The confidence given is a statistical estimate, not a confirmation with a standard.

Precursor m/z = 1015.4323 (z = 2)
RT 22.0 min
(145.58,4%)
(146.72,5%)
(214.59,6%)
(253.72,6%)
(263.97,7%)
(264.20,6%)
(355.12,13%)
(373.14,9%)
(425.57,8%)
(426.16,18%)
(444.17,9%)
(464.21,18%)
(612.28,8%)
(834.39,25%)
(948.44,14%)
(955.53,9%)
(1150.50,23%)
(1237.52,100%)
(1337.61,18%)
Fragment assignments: 355.12: b3-H2O, 373.14: b3, 426.16: b4-H2O, 444.17: b4, 464.21: y4, 834.39: y8, 948.44: y9, 1150.50: y11, 1237.52: y12
Interpretation: EDQAYSVSSDNPSSVSSDR
Probability correct: 90%
Next best: nothing close
Mass error: -0.4 ppm
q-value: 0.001
Protein: Probable alpha,alpha-trehalose-phosphate synthase [UDP-forming] 7 (TPS7, Q9LMI0)
Species: Arabidopsis thaliana
Measured neutral mass: 2028.850 Da
Termini: one end was not made by the enzyme

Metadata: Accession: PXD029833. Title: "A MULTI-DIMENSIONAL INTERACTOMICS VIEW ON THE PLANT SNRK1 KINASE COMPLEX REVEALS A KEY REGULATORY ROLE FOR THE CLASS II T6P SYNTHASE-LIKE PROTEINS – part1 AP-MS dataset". In terms of species, the sample is from Arabidopsis thaliana. Proteins were digested with trypsin.